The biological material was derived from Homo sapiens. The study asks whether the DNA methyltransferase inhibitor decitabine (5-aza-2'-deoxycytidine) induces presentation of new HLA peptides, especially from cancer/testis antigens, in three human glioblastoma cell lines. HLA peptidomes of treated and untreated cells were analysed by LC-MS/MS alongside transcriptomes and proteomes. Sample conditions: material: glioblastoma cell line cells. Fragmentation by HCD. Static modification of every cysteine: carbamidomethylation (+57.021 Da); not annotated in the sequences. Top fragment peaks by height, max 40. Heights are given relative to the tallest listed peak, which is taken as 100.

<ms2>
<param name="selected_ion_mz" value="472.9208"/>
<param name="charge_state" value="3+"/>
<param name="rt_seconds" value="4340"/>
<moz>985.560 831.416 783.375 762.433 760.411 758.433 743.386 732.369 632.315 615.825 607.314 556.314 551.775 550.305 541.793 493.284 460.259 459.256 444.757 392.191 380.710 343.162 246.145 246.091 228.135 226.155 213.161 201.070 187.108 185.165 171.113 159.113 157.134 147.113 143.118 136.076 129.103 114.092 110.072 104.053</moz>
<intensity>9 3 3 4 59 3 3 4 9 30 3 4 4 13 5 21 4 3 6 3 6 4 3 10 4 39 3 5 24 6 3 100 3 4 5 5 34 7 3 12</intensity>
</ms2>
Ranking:
- SVMNPKPSSWRK: very high, 99%
Formula: C62H101N19O17S; Monoisotopic mass: 1415.7344 Da; Error: +4.4 ppm; Explained intensity: 80%; Bond coverage: 6 of 11; Protein match: WW domain-containing transcription regulator protein 1 (WWTR1, Q9GZV5); Residues: 34-45
Fragment assignments: 104.053 -> imm(M), 129.103 -> y_1-H2O, 147.113 -> y_1, 159.113 -> a_2, 187.108 -> b_2, 226.155 -> internal PK, 246.091 -> internal MN, 380.710 -> y_6^2+, 444.757 -> y_7^2+, 493.284 -> y_8^2+, 541.793 -> y_9-NH3^2+, 550.305 -> y_9^2+, 607.314 -> y_10-NH3^2+, 615.825 -> y_10^2+, 743.386 -> y_6-NH3, 760.411 -> y_6, 985.560 -> y_8